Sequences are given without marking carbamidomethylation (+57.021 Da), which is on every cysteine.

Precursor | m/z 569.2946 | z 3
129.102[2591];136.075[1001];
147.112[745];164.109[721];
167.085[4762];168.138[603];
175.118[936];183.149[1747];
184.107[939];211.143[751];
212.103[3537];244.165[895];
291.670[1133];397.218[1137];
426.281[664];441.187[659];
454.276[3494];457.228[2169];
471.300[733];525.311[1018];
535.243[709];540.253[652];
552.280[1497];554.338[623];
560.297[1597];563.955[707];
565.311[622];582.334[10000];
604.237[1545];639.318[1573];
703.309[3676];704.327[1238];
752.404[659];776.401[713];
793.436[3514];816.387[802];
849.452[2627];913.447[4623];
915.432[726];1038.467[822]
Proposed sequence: RTPVQPNPIVYM(ox)M(ox)K (high, 99%)
Modifications: oxidation on M12 and oxidation on M13 | Formula: C75H124N20O21S2 | Calculated mass: 1704.8691 Da | Precursor error: -4.2 ppm | Intensity explained: 74% | Cleavages seen: 8 of 13 | Source protein: NADH dehydrogenase [ubiquinone] 1 beta subcomplex subunit 10 (NDUFB10, O96000) | Location: 16-29 | Protein's organism: Homo sapiens | Residues the ladder does not order: R1-V4, P6-N7
Ion assignments: [(129.102, "y1-H2O+"), (136.075, "Imm-Y"), (147.112, "y1+"), (183.149, "int. PI-CO"), (184.107, "int. PN-CO"), (211.143, "int. PI"), (212.103, "int. PN"), (291.670, "b5++"), (397.218, "b7++"), (426.281, "a4+"), (441.187, "y3+"), (454.276, "b4+"), (457.228, "y7++"), (554.338, "a5+"), (565.311, "b5-NH3+"), (582.334, "b5+"), (604.237, "y4+"), (639.318, "y5-CH4SO+"), (703.309, "y5+"), (776.401, "b7-NH3+"), (793.436, "b7+"), (816.387, "y6+"), (849.452, "y7-CH4SO+"), (913.447, "y7+")]

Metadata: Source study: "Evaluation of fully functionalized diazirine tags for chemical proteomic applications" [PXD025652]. This sample is of Homo sapiens origin. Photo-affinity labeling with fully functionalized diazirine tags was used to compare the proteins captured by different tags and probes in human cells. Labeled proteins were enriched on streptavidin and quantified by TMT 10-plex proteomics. Protease for the digest: trypsin. Fragment spectra were generated by HCD and measured on Orbitrap Fusion Lumos.